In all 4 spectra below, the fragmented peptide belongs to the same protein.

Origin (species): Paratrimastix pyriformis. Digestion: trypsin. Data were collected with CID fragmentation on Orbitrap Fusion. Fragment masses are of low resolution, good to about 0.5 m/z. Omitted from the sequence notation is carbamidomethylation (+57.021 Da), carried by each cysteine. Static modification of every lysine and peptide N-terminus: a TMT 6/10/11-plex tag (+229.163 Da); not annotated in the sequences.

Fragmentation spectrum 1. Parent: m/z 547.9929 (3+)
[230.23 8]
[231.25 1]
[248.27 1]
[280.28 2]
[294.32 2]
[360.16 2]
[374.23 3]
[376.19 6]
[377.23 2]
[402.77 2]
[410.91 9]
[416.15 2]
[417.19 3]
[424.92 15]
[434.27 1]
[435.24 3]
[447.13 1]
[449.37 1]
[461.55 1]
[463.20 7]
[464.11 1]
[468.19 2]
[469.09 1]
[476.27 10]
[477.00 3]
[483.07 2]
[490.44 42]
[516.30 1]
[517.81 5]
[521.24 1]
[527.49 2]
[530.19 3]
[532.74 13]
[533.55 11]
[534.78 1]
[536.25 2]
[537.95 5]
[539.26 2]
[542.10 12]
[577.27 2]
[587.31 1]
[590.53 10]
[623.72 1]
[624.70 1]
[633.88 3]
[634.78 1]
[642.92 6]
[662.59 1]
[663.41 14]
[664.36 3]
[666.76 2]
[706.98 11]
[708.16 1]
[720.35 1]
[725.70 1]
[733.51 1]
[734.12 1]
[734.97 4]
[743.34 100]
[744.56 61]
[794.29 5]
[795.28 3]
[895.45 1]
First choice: KCTMLSSK
Probability: 99%
Fragment annotation: b1++ at 294.32 | b2++ at 374.23 | y1+ at 376.19 | y1+ isotope at 377.23 | b3++ at 424.92 | y2+ at 463.20 | y2+ isotope at 464.11 | b4++ at 490.44 | precursor-H2O+++ at 542.10 | b6++ at 590.53 | b7++ at 633.88 | y4+ at 663.41 | y4+ isotope at 664.36 | y5+ at 794.29 | y5+ isotope at 795.28

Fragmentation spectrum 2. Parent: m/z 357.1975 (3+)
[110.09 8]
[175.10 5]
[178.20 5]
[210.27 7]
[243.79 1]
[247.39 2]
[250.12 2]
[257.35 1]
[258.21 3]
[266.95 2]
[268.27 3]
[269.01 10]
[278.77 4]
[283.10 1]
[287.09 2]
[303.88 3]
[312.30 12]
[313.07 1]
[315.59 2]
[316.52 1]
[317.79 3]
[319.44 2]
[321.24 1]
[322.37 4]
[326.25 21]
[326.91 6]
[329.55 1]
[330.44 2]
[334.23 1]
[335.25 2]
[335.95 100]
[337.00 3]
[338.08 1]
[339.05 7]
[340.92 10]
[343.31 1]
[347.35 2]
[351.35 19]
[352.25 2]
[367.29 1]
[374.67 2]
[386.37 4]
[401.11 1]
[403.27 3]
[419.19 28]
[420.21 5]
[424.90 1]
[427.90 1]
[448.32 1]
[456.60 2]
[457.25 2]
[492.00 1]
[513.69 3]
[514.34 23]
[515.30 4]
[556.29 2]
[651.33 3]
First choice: GVQHPM[Oxidation]R
Probability: 99%
Fragment annotation: immonium H at 110.09 | y1+ at 175.10 | y3++ at 210.27 | y4++ at 278.77 | b4++ at 326.25 | precursor-H2O+++ at 351.35 | b2+ at 386.37 | y3+ at 419.19 | y3+ isotope at 420.21 | b3+ at 514.34 | b3+ isotope at 515.30 | y4+ at 556.29 | b4+ at 651.33

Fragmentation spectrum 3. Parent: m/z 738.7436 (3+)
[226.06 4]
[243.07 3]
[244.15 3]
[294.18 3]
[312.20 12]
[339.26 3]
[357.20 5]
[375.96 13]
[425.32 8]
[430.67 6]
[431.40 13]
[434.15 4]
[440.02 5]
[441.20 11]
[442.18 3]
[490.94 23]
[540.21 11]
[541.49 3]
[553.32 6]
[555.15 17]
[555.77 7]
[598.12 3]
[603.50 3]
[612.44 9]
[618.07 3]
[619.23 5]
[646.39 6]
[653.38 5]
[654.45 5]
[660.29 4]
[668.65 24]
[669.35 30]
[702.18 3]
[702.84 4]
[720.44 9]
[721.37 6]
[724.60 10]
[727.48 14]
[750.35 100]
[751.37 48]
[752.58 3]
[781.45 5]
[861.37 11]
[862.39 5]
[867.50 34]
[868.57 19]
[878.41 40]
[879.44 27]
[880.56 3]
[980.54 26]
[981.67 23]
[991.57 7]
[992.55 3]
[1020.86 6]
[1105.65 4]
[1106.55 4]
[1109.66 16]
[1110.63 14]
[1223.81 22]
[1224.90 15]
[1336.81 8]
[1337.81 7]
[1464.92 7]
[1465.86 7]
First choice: LFETFLENIQPIVEHR
Probability: 99%
Fragment annotation: y2-H2O+ at 294.18 | y2+ at 312.20 | y6++ at 375.96 | y7++ at 440.02 | y3+ at 441.20 | y3+ isotope at 442.18 | b6++ at 490.94 | y4+ at 540.21 | y9++ at 553.32 | b8-H2O++ at 603.50 | b8++ at 612.44 | y10++ at 618.07 | b3+ at 619.23 | y5+ at 653.38 | b9++ at 669.35 | b4+ at 720.44 | y6+ at 750.35 | y6+ isotope at 751.37 | b11++ at 781.45 | y7-NH3+ at 861.37 | y7-NH3+ isotope at 862.39 | b5+ at 867.50 | b5+ isotope at 868.57 | y7+ at 878.41 | y7+ isotope at 879.44 | b6+ at 980.54 | y8+ at 991.57 | y8+ isotope at 992.55 | b15++ at 1020.86 | y9+ at 1105.65 | b7+ at 1109.66 | b7+ isotope at 1110.63 | b8+ at 1223.81 | b8+ isotope at 1224.90 | b9+ at 1336.81 | b9+ isotope at 1337.81 | b10+ at 1464.92 | b10+ isotope at 1465.86

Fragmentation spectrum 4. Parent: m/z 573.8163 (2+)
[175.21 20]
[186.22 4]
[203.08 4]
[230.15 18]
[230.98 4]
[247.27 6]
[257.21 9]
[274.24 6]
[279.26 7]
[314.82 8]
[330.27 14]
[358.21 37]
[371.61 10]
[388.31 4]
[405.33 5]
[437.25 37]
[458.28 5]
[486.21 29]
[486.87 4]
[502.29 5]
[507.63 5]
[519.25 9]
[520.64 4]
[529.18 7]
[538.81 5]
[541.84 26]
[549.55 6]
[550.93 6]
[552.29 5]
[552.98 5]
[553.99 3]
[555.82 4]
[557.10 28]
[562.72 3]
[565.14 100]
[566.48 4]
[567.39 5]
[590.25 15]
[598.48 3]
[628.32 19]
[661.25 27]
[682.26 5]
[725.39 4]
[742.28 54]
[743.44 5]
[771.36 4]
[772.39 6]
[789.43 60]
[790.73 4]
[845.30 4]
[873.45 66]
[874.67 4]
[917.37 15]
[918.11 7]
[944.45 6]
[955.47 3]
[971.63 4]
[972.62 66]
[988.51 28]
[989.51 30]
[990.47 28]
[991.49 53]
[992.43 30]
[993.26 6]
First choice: QQAANMVR
Probability: 99%
Fragment annotation: y1+ at 175.21 | y2-NH3+ at 257.21 | y2+ at 274.24 | a1+ at 330.27 | b1+ at 358.21 | y3+ at 405.33 | a2+ at 458.28 | b2+ at 486.21 | y4-NH3+ at 502.29 | y4+ at 519.25 | a3+ at 529.18 | b3+ at 557.10 | precursor-H2O++ at 565.14 | y5+ at 590.25 | b4+ at 628.32 | y6+ at 661.25 | b5-NH3+ at 725.39 | b5+ at 742.28 | b5+ isotope at 743.44 | y7-NH3+ at 772.39 | y7+ at 789.43 | b6+ at 873.45 | a7+ at 944.45 | b7-NH3+ at 955.47 | b7+ at 972.62

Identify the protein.
Vacuolar protein sorting-associated protein 35 (PAPYR_12477, A0ABQ8U1U7).

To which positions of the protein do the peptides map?
QQAANMVR (39-46), GVQHPMR (153-159), LFETFLENIQPIVEHR (335-350), KCTMLSSK (683-690).

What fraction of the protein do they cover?
The protein has 834 residues and they cover 39 of them (5%).